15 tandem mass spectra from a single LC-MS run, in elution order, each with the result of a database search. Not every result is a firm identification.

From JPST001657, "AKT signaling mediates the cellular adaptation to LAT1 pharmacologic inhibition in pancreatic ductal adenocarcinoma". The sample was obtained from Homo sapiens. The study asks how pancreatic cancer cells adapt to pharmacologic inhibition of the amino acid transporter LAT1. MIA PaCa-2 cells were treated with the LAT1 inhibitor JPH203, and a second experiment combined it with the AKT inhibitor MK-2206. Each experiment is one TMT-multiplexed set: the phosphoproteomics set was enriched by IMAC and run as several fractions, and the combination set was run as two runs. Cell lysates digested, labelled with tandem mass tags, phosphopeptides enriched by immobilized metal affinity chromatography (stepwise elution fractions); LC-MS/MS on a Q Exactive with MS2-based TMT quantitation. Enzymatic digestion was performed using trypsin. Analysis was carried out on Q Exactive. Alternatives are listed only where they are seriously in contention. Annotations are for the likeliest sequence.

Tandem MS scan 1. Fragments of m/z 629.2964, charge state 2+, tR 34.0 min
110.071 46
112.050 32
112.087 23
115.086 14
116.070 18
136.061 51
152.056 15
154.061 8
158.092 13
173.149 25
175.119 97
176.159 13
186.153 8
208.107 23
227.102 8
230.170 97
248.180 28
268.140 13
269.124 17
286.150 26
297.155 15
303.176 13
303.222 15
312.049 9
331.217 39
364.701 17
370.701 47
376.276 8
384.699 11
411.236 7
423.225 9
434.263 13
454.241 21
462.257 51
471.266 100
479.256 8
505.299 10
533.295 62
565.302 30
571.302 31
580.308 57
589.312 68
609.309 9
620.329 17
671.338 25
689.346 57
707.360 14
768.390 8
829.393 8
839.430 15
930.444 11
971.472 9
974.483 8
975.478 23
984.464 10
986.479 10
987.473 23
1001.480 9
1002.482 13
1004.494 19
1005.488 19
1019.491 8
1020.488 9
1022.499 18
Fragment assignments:
- 175.119: y1 +R
- 303.176: y2 +Q
- 471.266: y4 +PA
- 331.217: b1 +[TMT6plex]-T
- 462.257: b2 +M
- 533.295: b3 +A
- 620.329: b4 +S
- 158.092: y1-NH3
- 286.150: y2-NH3
- 454.241: y4-NH3
- 829.393: y8-H3PO4
- 689.346: b5-H3PO4
- 303.222: a1
- 434.263: a2
- 505.299: a3
- 580.308: precursor-H3PO4++
- 297.155: int PAQ
- 112.087: R-NH3 immonium
- 230.170: cleaved tag
Proposed sequence: [TMT6plex]-TMASS[Phospho]PAQR (prob. 0.98)
Molecular formula: C45[13C]4H86N14[15N]O19PS
Calculated monoisotopic mass: 1256.5787 Da
Mass error: -0.4 ppm
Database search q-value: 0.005
Cleavage: one end was not made by the enzyme

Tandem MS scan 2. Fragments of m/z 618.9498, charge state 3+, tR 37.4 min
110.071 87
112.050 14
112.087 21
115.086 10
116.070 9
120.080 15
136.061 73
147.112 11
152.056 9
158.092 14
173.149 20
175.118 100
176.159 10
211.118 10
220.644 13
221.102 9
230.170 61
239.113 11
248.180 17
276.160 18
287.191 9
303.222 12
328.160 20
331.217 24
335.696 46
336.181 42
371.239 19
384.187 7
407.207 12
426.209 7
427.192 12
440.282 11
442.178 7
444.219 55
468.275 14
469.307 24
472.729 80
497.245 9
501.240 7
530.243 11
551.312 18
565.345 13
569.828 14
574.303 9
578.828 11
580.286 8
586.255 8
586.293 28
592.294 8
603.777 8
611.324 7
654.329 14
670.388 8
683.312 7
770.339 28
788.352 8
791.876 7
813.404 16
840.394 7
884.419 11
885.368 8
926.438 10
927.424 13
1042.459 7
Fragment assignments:
- 175.118: y1 +R
- 444.219: y4 +PGD
- 336.181: y6++ +AR
- 472.729: y9++ +SGE
- 530.243: y10++ +N[Deamidated]
- 603.777: y11++ +F
- 331.217: b1 +[TMT6plex]-T
- 468.275: b2 +H
- 158.092: y1-NH3
- 426.209: y4-H2O
- 427.192: y4-NH3
- 654.329: y6-NH3
- 840.394: y8-NH3
- 926.438: y9-H2O
- 927.424: y9-NH3
- 1042.459: y10-NH3
- 551.312: b3-H3PO4
- 276.160: b3-H3PO4++
- 813.404: b5-H3PO4
- 407.207: b5-H3PO4++
- 791.876: b13-H3PO4++
- 303.222: a1
- 440.282: a2
- 586.293: precursor-H3PO4+++
- 110.071: H immonium
- 112.087: R-NH3 immonium
- 120.080: F immonium
- 230.170: cleaved tag
Proposed sequence: [TMT6plex]-THT[Phospho]FN[Deamidated]SGEARPGDR (prob. 0.90)
Molecular formula: C71[13C]4H117N23[15N]O29P
Calculated monoisotopic mass: 1853.8260 Da
Mass error: +0.8 ppm

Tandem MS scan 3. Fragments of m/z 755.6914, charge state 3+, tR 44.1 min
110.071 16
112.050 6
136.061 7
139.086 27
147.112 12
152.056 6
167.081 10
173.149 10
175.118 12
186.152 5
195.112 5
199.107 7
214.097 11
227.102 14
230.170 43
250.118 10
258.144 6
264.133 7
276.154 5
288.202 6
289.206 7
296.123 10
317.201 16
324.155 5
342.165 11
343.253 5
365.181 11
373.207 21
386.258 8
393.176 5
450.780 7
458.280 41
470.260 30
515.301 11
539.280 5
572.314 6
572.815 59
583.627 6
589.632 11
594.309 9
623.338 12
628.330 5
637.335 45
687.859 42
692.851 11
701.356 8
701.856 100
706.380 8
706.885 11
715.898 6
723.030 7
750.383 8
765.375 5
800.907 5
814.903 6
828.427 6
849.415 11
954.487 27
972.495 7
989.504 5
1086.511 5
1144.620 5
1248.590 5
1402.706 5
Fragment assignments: no assignments
Proposed sequence: no confident match

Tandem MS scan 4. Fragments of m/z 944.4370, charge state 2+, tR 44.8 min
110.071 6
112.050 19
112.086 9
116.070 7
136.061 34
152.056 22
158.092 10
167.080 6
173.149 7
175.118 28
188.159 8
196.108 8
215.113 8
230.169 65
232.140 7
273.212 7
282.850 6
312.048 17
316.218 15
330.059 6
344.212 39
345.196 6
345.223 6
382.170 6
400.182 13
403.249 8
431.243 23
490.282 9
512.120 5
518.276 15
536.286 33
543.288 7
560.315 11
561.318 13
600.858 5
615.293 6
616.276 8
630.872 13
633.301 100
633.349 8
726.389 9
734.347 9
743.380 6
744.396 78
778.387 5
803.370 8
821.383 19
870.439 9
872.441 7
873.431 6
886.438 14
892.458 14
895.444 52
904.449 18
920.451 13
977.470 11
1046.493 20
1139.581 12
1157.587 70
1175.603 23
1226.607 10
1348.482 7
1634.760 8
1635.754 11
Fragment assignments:
- 175.118: y1 +R
- 232.140: y2 +G
- 345.223: y3 +I
- 560.315: y5 +NT
- 744.396: y7 +PS
- 1175.603: y12
- 344.212: b1 +[TMT6plex]-N
- 431.243: b2 +S
- 158.092: y1-NH3
- 215.113: y2-NH3
- 543.288: y5-NH3
- 726.389: y7-H2O
- 870.439: y9-H2O
- 1157.587: y12-H2O
- 615.293: b4-H3PO4
- 803.370: b6-H3PO4
- 1046.493: b9-H3PO4
- 316.218: a1
- 403.249: a2
- 895.444: precursor-H3PO4++
- 400.182: int PSNT
- 112.086: R-NH3 immonium
- 230.169: cleaved tag
Proposed sequence: [TMT6plex]-NSS[Phospho]N[Deamidated]TSVGSPSNTIGR (prob. 0.70); or [TMT6plex]-NSSNTSVGS[Phospho]PSNTIGR as its M+1 isotope (prob. 0.15)

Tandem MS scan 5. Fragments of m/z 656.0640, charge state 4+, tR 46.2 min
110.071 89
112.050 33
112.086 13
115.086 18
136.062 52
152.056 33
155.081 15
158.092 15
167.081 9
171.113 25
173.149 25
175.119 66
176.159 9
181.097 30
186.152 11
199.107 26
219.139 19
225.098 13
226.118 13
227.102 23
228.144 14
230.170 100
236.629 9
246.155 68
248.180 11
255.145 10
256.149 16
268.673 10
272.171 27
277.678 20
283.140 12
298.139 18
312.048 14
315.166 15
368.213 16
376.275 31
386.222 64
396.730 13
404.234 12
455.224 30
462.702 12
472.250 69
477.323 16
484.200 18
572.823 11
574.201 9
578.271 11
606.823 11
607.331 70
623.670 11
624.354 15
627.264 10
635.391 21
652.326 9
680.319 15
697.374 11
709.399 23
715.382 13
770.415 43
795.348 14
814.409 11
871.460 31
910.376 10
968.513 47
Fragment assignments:
- 175.119: y1 +R
- 246.155: y2 +A
- 472.250: y4 +PE
- 236.629: y4++
- 770.415: y7 +LGQ
- 871.460: y8 +T
- 968.513: y9 +P
- 484.200: b2 +[TMT6plex]-SS[Phospho]
- 680.319: b4 +PV
- 795.348: b5 +N[Deamidated]
- 158.092: y1-NH3
- 228.144: y2-H2O
- 455.224: y4-NH3
- 386.222: b2-H3PO4
- 697.374: b5-H3PO4
- 627.264: b9-NH3++
- 652.326: a4
- 283.140: int PGQ
- 298.139: int PEA
- 110.071: H immonium
- 112.086: R-NH3 immonium
- 230.170: cleaved tag
Proposed sequence: [TMT6plex]-SS[Phospho]PVN[Deamidated]NHHSPGQTPTLGQPEAR (prob. 0.85)
Molecular formula: C104[13C]4H171N33[15N]O40P
Calculated monoisotopic mass: 2620.2234 Da
Mass error: +1.3 ppm

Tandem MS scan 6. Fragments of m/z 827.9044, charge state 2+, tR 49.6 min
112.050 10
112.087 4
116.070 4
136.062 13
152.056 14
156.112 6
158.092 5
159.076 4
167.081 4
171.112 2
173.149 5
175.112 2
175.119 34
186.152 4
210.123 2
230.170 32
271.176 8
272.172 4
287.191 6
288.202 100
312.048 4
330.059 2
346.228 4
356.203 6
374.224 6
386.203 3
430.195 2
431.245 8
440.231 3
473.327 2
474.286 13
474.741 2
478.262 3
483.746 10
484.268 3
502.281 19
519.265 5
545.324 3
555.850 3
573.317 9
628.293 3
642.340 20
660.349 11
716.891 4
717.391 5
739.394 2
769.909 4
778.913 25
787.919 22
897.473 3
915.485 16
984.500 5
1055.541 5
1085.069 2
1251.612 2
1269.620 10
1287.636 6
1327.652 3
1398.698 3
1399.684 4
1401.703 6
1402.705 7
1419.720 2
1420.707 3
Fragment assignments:
- 175.119: y1 +R
- 288.202: y2 +I
- 717.391: y7
- 915.485: y9 +PT
- 287.191: b1 +[TMT6plex]-G
- 374.224: b2 +S
- 431.245: b3 +G
- 502.281: b4 +A
- 573.317: b5 +A
- 158.092: y1-NH3
- 271.176: y2-NH3
- 386.203: y3-NH3
- 484.268: b4-H2O
- 642.340: b6-H3PO4
- 739.394: b7-H3PO4
- 984.500: b10-H3PO4
- 1269.620: b13-H3PO4
- 346.228: a2
- 474.286: a4
- 545.324: a5
- 778.913: precursor-H3PO4++
- 159.076: int TG
- 171.112: int AV
- 112.087: R-NH3 immonium
- 230.170: cleaved tag
Proposed sequence: [TMT6plex]-GSGAAS[Phospho]PTGSAVDIR (prob. 0.90); or [TMT6plex]-GSGAASPT[Phospho]GSAVDIR (prob. 0.10)
Molecular formula: C62[13C]4H113N19[15N]O27P
Calculated monoisotopic mass: 1653.7926 Da
Mass error: +1.0 ppm
Cleavage: one end was not made by the enzyme

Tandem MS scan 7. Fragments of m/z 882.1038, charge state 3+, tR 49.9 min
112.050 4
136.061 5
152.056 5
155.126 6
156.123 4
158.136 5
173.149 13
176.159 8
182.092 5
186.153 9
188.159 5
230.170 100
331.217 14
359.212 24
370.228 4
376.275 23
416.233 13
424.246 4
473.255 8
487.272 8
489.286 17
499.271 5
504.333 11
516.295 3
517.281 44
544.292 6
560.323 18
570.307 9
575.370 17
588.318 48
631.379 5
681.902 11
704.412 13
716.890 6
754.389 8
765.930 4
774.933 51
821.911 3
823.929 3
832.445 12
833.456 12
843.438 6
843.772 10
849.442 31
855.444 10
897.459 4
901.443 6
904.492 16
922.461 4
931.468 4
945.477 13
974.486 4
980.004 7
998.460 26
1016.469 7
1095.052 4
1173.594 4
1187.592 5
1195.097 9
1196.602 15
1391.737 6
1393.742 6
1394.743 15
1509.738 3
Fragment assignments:
- 376.275: y1 +K[TMT6plex]
- 504.333: y2 +Q
- 575.370: y3 +A
- 704.412: y4 +E
- 833.456: y5 +E
- 904.492: y6 +A
- 631.379: y7++ +K[TMT6plex]
- 681.902: y8++ +T
- 774.933: y10++ +GE
- 832.445: y11++ +N[Deamidated]
- 359.212: b1 +[TMT6plex]-E
- 416.233: b2 +G
- 517.281: b3 +T
- 588.318: b4 +A
- 765.930: y10-H2O++
- 823.929: y11-NH3++
- 980.004: y14-H3PO4++
- 499.271: b3-H2O
- 570.307: b4-H2O
- 754.389: b6-H3PO4
- 998.460: b8-H3PO4
- 821.911: b12-H3PO4++
- 331.217: a1
- 489.286: a3
- 560.323: a4
- 849.442: precursor-H3PO4+++
- 230.170: cleaved tag
Proposed sequence: [TMT6plex]-EGTAPS[Phospho]EN[Deamidated]GETK[TMT6plex]AEEAQK[TMT6plex] (prob. 0.90)
Molecular formula: C99[13C]12H182N24[15N]3O44P
Calculated monoisotopic mass: 2643.2885 Da
Mass error: +0.4 ppm

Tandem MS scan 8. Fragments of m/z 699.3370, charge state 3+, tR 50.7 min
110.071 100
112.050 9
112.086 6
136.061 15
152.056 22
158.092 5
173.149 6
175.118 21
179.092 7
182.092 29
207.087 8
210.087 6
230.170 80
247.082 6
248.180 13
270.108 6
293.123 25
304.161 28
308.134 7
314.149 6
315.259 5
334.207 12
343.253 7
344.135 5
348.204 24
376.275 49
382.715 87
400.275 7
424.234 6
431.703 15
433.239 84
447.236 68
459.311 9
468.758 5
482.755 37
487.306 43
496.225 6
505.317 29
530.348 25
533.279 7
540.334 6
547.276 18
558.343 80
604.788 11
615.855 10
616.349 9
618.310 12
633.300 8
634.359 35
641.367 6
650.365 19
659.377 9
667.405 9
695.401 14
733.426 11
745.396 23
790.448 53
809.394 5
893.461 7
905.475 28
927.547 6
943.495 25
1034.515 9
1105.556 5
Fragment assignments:
- 376.275: y1 +K[TMT6plex]
- 505.317: y2 +E
- 634.359: y3 +E
- 733.426: y4 +V
- 790.448: y5 +G
- 905.475: y6 +N[Deamidated]
- 1034.515: y7 +E
- 1105.556: y8 +A
- 343.253: b1 +[TMT6plex]-L
- 400.275: b2 +G
- 487.306: b3 +S
- 558.343: b4 +A
- 695.401: b5 +H
- 348.204: b5++
- 431.703: b6++ +S[Phospho]
- 496.225: b7++ +E
- 616.349: y3-H2O
- 540.334: b4-H2O
- 382.715: b6-H3PO4++
- 893.461: b7-H3PO4
- 447.236: b7-H3PO4++
- 482.755: b8-H3PO4++
- 547.276: b9-H3PO4++
- 604.788: b10-H3PO4++
- 633.300: b11-H3PO4++
- 315.259: a1
- 459.311: a3
- 530.348: a4
- 667.405: a5
- 110.071: H immonium
- 230.170: cleaved tag
Proposed sequence: [TMT6plex]-LGSAHS[Phospho]EAEN[Deamidated]GVEEK[TMT6plex] (prob. 0.90)
Molecular formula: C79[13C]8H141N20[15N]2O35P
Calculated monoisotopic mass: 2094.9876 Da
Mass error: +0.7 ppm

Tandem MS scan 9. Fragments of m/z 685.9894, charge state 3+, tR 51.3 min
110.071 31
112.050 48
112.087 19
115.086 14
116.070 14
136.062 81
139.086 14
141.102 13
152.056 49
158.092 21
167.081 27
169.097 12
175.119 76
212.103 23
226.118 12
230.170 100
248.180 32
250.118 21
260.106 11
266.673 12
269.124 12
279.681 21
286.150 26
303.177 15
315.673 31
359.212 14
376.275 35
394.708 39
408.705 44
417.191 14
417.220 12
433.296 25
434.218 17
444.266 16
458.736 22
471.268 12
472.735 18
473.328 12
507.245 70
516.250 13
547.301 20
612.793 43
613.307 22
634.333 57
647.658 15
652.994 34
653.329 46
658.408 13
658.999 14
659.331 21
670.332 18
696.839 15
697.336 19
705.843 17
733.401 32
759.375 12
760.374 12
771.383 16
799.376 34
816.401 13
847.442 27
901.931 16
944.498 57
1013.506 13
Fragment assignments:
- 175.119: y1 +R
- 303.177: y2 +Q
- 434.218: y3 +M
- 547.301: y4 +L
- 634.333: y5 +S
- 733.401: y6 +V
- 847.442: y7 +N
- 944.498: y8 +P
- 359.212: b1 +[TMT6plex]-E
- 315.673: b3++ +RD
- 816.401: b5 +GE
- 408.705: b5++
- 472.735: b6++ +Q
- 158.092: y1-NH3
- 286.150: y2-NH3
- 417.191: y3-NH3
- 613.307: b3-NH3
- 670.332: b4-NH3
- 799.376: b5-NH3
- 507.245: b7-H3PO4++
- 612.793: b9-H3PO4++
- 705.843: b11-H3PO4++
- 652.994: precursor-H3PO4+++
- 212.103: int PN
- 260.106: int MQ
- 112.087: R-NH3 immonium
- 230.170: cleaved tag
- 653.329: precursor-H3PO4+++ isotope
Proposed sequence: [TMT6plex]-ERDGEQS[Phospho]PNVSLMQR as its M+1 isotope (prob. 0.99)
Molecular formula: C77[13C]4H137N25[15N]O32PS
Calculated monoisotopic mass: 2053.9455 Da
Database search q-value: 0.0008

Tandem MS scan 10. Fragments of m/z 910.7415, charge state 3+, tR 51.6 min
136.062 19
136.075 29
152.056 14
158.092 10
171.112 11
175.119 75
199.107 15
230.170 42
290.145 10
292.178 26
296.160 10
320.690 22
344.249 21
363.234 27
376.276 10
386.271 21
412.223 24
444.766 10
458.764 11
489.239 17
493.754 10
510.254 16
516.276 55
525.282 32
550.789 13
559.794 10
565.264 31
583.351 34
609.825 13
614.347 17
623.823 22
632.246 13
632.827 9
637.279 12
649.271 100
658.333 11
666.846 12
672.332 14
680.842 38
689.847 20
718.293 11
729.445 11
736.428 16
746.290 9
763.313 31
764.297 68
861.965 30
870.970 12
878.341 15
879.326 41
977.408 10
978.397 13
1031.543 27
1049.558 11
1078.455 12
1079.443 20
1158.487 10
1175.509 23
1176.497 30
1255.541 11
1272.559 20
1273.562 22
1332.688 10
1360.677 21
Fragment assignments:
- 175.119: y1 +R
- 290.145: y2 +D
- 489.239: y4 +AQ
- 649.271: y5 +C[Carbamidomethyl]
- 763.313: y6 +N
- 386.271: b1 +[TMT6plex]-R
- 565.264: b7++
- 158.092: y1-NH3
- 632.246: y5-NH3
- 746.290: y6-NH3
- 583.351: b3-H3PO4
- 292.178: b3-H3PO4++
- 320.690: b4-H3PO4++
- 458.764: b6-H3PO4++
- 1031.543: b7-H3PO4
- 516.276: b7-H3PO4++
- 559.794: b8-H3PO4++
- 623.823: b9-H3PO4++
- 1360.677: b10-H3PO4
- 680.842: b10-H3PO4++
- 171.112: int GL
- 199.107: int PT
- 296.160: int PPT
- 136.075: Y immonium
- 230.170: cleaved tag
Proposed sequence: [TMT6plex]-RQS[Phospho]GLYDSQNPPTVNNC[Carbamidomethyl]AQDR as its M+1 isotope (prob. 0.95)
Molecular formula: C105[13C]4H175N35[15N]O42PS
Calculated monoisotopic mass: 2728.2227 Da

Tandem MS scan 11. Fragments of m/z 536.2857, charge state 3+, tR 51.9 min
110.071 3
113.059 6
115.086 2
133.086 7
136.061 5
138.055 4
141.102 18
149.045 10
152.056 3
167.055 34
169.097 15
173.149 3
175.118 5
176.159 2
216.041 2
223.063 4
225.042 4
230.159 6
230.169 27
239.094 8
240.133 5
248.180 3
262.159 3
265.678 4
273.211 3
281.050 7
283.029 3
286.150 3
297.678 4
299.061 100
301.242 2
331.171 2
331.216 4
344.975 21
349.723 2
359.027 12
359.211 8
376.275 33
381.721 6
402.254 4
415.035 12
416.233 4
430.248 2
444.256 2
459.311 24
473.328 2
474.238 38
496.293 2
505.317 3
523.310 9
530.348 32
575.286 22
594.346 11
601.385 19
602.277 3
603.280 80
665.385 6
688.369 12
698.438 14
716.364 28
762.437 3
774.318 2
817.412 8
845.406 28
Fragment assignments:
- 376.275: y1 +K[TMT6plex]
- 523.310: y2 +M[Oxidation]
- 262.159: y2++
- 594.346: y3 +A
- 297.678: y3++
- 665.385: y4 +A
- 762.437: y5 +P
- 381.721: y5++
- 359.211: b1 +[TMT6plex]-E
- 474.238: b2 +D
- 603.280: b3 +E
- 716.364: b4 +I
- 845.406: b5 +E
- 459.311: y2-CH4SO
- 230.159: y2-CH4SO++
- 530.348: y3-CH4SO
- 265.678: y3-CH4SO++
- 601.385: y4-CH4SO
- 698.438: y5-CH4SO
- 349.723: y5-CH4SO++
- 331.216: a1
- 575.286: a3
- 688.369: a4
- 817.412: a5
- 240.133: int PAA
- 230.169: cleaved tag
Proposed sequence: [TMT6plex]-EDEIEPAAM[Oxidation]K[TMT6plex] (prob. 0.99)
Molecular formula: C63[13C]8H117N13[15N]2O24S
Calculated monoisotopic mass: 1605.8326 Da
Mass error: +1.7 ppm
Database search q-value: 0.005
Cleavage: one end was not made by the enzyme

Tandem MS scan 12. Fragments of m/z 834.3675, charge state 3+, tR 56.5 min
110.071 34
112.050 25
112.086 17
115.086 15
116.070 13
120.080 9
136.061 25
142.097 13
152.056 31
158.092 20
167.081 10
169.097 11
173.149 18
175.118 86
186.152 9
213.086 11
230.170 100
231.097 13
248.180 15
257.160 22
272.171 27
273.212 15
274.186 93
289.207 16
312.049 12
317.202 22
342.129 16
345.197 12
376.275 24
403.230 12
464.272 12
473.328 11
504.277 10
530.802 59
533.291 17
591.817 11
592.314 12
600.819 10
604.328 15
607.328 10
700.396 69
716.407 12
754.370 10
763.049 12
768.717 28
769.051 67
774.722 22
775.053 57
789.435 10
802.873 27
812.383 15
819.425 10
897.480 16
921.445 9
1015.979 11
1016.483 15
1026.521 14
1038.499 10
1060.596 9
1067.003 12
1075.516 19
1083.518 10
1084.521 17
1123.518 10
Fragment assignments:
- 175.118: y1 +R
- 274.186: y2 +V
- 403.230: y3 +E
- 504.277: y4 +T
- 700.396: y6 +PV
- 317.202: b1 +[TMT6plex]-S
- 464.272: b2 +F
- 158.092: y1-NH3
- 257.160: y2-NH3
- 897.480: y9-H3PO4
- 1026.521: y10-H3PO4
- 591.817: y11-H3PO4++
- 533.291: b3-H3PO4
- 604.328: b4-H3PO4
- 819.425: b6-H3PO4
- 289.207: a1
- 112.086: R-NH3 immonium
- 120.080: F immonium
- 230.170: cleaved tag
- 592.314: y11-H3PO4++ isotope
Proposed sequence: [TMT6plex]-SFS[Phospho]ASQSTDREGAS[Phospho]PVTEVR as its M+1 isotope (prob. 0.70); or [TMT6plex]-SFSAS[Phospho]QSTDREGAS[Phospho]PVTEVR as its M+1 isotope (prob. 0.20)

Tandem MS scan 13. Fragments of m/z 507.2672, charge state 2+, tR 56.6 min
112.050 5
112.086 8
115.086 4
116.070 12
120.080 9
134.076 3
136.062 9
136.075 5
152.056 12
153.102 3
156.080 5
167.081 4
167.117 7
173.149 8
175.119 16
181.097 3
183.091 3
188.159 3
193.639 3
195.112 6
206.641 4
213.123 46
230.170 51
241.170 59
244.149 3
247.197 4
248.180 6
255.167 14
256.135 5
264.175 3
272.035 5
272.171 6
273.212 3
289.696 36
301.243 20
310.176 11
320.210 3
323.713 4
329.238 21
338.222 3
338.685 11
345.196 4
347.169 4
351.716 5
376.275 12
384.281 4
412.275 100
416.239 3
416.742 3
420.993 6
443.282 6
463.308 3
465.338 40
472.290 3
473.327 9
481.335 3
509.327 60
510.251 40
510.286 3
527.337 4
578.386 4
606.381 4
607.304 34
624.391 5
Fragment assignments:
- 116.070: y1 +P
- 213.123: y2 +P
- 310.176: y3 +P
- 510.251: b2 +[TMT6plex]-S[Phospho]L
- 607.304: b3 +P
- 195.112: y2-H2O
- 412.275: b2-H3PO4
- 509.327: b3-H3PO4
- 606.381: b4-H3PO4
- 230.170: cleaved tag
Proposed sequence: [TMT6plex]-S[Phospho]LPPPPP (prob. 0.90); or [TMT6plex]-S[Phospho]IPPPPP (prob. 0.10)
Molecular formula: C42[13C]4H74N8[15N]O14P
Calculated monoisotopic mass: 1012.5197 Da
Mass error: +0.1 ppm
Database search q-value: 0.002
Cleavage: one end was not made by the enzyme

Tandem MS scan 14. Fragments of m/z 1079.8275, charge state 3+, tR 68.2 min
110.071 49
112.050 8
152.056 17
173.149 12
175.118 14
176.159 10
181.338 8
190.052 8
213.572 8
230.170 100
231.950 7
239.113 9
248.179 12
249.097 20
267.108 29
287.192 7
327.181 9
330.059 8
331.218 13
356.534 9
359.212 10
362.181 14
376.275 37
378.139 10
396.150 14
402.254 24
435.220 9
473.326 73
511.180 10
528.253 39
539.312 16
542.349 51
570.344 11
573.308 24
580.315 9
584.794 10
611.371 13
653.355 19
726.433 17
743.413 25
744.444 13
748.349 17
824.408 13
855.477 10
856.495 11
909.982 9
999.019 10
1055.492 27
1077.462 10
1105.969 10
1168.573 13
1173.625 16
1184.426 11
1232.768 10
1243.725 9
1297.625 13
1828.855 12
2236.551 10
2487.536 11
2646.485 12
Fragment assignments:
- 376.275: y1 +K[TMT6plex]
- 473.326: y2 +P
- 824.408: y5 +PSS[Phospho]
- 331.218: b1 +[TMT6plex]-T
- 402.254: b2 +A
- 539.312: b3 +H
- 653.355: b4 +N
- 327.181: b4++
- 435.220: b6++ +SE
- 1055.492: b8 +AD
- 528.253: b8++
- 1168.573: b9 +L
- 584.794: b9++
- 1297.625: b10 +E
- 542.349: y3-H3PO4
- 726.433: y5-H3PO4
- 855.477: y6-H3PO4
- 362.181: b5-NH3++
- 748.349: b12-H2O++
- 239.113: int EH-CO
- 249.097: int EH-H2O
- 267.108: int EH
- 378.139: int EHE-H2O
- 396.150: int EHE
- 110.071: H immonium
- 230.170: cleaved tag
Proposed sequence: [TMT6plex]-TAHNSEADLEESFNEHELEPSS[Phospho]PK[TMT6plex] as its M+2 isotope (prob. 0.90); or [TMT6plex]-TAHNSEADLEES[Phospho]FNEHELEPSSPK[TMT6plex] as its M+2 isotope (prob. 0.05)
Molecular formula: C129[13C]8H210N33[15N]2O53P
Calculated monoisotopic mass: 3234.4760 Da

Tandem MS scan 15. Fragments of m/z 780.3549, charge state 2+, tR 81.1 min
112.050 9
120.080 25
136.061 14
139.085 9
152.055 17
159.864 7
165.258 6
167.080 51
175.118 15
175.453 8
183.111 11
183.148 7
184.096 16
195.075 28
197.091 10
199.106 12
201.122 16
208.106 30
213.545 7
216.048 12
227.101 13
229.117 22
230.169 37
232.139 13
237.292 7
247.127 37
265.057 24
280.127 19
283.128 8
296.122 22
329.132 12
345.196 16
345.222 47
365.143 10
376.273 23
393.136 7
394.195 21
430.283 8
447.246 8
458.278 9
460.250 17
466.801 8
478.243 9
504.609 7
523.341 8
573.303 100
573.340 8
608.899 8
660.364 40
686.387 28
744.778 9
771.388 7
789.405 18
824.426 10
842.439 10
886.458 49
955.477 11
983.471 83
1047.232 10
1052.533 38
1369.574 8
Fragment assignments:
- 175.118: y1 +R
- 232.139: y2 +G
- 460.250: y4 +ID
- 573.340: y5 +I
- 660.364: y6 +S
- 345.196: b1 +[TMT6plex]-D
- 573.303: b3 +DL
- 230.169: cleaved tag
Proposed sequence: [TMT6plex]-DDLC[Carbamidomethyl]S[Phospho]SIIDGR (prob. 0.90)
Molecular formula: C57[13C]4H104N16[15N]O26PS
Calculated monoisotopic mass: 1558.6901 Da
Mass error: +3.3 ppm
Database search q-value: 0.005
Cleavage: one end was not made by the enzyme